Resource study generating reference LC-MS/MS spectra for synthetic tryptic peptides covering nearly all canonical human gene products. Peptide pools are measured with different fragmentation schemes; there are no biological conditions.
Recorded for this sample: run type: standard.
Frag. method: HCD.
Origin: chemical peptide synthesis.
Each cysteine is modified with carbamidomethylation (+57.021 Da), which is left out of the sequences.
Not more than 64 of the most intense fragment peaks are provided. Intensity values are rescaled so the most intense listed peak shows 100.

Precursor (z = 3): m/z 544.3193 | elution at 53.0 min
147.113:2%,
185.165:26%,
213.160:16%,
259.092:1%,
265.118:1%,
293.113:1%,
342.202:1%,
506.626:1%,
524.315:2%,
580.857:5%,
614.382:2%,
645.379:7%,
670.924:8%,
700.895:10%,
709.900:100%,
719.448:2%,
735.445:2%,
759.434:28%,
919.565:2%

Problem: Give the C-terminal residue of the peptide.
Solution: That is lysine (K).

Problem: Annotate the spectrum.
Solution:
m/z 147.113: y1
m/z 719.448: y6
m/z 919.565: y8
m/z 524.315: y9^2
m/z 580.857: y10^2
m/z 645.379: y11^2
m/z 709.900: y12^2
m/z 759.434: y13^2
m/z 506.626: y13^3
m/z 213.160: b2
m/z 342.202: b3
m/z 700.895: y12-H2O^2
m/z 185.165: a2
m/z 259.092: int. EE

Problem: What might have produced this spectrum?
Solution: IVEELQSLSKMLLK
Est. probability: 99%